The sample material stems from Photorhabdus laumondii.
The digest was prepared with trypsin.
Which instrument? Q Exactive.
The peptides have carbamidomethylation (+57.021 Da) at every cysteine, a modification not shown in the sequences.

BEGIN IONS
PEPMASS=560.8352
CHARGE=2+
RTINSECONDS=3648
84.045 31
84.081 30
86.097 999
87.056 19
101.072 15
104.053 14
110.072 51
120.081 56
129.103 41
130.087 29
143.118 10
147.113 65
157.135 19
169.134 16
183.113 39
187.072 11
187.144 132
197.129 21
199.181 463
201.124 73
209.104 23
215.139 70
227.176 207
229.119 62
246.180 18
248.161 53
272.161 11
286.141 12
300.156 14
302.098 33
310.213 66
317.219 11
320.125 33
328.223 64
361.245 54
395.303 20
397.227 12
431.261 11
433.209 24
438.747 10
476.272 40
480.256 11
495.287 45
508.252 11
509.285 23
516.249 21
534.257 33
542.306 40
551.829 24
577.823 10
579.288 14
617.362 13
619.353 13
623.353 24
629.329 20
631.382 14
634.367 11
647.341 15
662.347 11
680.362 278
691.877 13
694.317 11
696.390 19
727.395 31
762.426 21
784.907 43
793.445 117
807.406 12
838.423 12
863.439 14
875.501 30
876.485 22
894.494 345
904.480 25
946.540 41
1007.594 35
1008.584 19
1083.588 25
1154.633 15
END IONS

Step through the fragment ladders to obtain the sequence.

The precursor appears at m/z 560.8352 with charge 2+; its neutral mass is 1119.656 Da.

In the y series, reading runs from the C-terminus and begins at water plus a proton (19.018):
y1 147.113: +128.095 = K
y2 248.161: +101.048 = T
y3 361.245: +113.084 = L/I
y4 476.272: +115.027 = D
y6 680.362: +204.090 = a gap consistent with F + G
y7 793.445: +113.083 = L/I
y8 894.494: +101.049 = T
Step from the last y ion to MH+: 226.17 = tentatively L/I + L/I

b ions, from the N-terminus, starting at a proton (1.007):
b2 227.176: +226.169 = tentatively L/I + L/I
b3 328.223: +101.047 = T

These steps get as far as <226.169>TL<204.090>DLTK, leaving the gaps open. Any L could be I.

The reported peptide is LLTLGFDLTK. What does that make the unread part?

226.169 Da is LL, whose residues add up to 226.168.
204.090 Da is GF, whose residues add up to 204.090.
The peptide's calculated mass is 1119.654 Da.

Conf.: high
Fragment matches: 84.081 immonium K-NH3; 86.097 immonium L/I; 120.081 immonium F; 129.103 y1-H2O; 130.087 y1-NH3; 147.113 y1; 187.144 internal-LT-CO; 197.129 internal-LT-H2O; 199.181 a2; 215.139 internal-LT; 227.176 b2; 248.161 y2; 272.161 internal-TLG; 310.213 b3-H2O; 320.125 internal-GFD; 328.223 b3; 361.245 y3; 397.227 y7 2+; 433.209 internal-LGFD; 438.747 y8-H2O 2+; 476.272 y4; 495.287 y9-H2O 2+; 551.829 precursor-H2O 2+; 662.347 y6-H2O; 680.362 y6; 793.445 y7; 876.485 y8-H2O; 894.494 y8
Another precursor seems to contribute: LDADIAHALMSINAVK [z=3] - 229.119 b2; 246.180 y2; 300.156 b3; 317.219 y3; 431.261 y4; 631.382 y6; 762.426 y7; 807.406 b8; 875.501 y8; 946.540 y9; 1083.588 y10; 1154.633 y11